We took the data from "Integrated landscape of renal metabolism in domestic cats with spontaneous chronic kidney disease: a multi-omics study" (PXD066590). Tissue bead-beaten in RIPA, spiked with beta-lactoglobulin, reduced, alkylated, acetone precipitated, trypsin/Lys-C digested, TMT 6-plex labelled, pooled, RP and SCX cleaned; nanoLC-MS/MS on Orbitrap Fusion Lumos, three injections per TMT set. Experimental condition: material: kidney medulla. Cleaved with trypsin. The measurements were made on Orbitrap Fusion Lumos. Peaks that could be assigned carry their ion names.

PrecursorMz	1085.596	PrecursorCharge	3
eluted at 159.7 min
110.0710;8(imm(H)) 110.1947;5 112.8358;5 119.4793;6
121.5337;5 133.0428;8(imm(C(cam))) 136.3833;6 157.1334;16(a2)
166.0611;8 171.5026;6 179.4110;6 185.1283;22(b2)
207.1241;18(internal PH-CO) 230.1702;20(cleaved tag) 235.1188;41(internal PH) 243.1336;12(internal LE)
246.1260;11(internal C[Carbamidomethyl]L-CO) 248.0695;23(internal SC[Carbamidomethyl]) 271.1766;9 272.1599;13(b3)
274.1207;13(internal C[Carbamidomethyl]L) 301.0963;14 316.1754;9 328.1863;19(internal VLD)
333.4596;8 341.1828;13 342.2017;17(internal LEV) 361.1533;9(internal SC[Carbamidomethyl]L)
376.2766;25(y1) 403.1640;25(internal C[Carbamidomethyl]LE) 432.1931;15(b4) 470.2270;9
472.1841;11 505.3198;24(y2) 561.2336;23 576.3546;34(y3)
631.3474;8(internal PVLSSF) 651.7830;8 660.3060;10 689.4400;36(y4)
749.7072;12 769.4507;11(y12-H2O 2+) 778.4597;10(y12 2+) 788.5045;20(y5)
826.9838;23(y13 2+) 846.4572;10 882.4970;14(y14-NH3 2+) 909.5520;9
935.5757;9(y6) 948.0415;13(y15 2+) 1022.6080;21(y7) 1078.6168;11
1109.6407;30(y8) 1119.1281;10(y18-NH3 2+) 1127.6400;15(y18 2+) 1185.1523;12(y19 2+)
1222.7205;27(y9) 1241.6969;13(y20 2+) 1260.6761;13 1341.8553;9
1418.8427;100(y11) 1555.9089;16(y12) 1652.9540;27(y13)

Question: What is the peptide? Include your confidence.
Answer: {"IASC[Carbamidomethyl]LEVLDVFLNQPHPVLSSFVLAEK[TMT6plex]": "99%"}

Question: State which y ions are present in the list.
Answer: y1, y2, y3, y4, y5, y6, y7, y8, y9, y11, y12, y13, y15, y18, y19 and y20.

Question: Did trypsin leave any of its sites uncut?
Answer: Missed sites: 0.

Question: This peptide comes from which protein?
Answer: Fatty acid synthase (FASN, A0ABI7YDG3), residues 2243 to 2269.